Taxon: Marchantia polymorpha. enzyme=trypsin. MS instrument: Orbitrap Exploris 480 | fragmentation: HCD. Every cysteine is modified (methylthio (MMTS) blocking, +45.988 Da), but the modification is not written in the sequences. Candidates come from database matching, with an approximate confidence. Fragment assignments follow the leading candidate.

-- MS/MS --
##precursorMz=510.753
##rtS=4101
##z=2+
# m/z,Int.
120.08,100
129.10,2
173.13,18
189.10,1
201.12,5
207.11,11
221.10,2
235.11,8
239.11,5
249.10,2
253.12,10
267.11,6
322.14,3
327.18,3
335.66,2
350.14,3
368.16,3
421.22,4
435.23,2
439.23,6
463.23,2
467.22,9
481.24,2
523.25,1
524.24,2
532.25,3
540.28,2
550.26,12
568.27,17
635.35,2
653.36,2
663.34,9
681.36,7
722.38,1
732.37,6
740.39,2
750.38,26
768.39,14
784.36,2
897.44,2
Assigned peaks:
ion	m/z
imm. F	120.08
b7-H2O	750.38
a2	173.13
b5	568.27
b7	768.39
b5-H2O	550.26
y2	253.12
b6-H2O	663.34
b4	467.22
y2-H2O	235.11
b6	681.36
int EH	267.11
a4	439.23
int HT	239.11
b2	201.12
int EHT-H2O	350.14
y3-H2O	322.14
int EHT	368.16
b8-H2O	897.44
int HT-H2O	221.10
a5	540.28
a7	740.39
a6	653.36
int LEHT	481.24
int EH-H2O	249.10
Proposed peptides:
1. SLEHTLSFS (99%)
Calculated mass: 1019.4924 Da; Share of listed intensity explained: 86%; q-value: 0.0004; Observed mass: 1019.491 Da; Termini: one end was not made by the enzyme; Order not shown by the fragments: S1-L2, E3-H4, F8-S9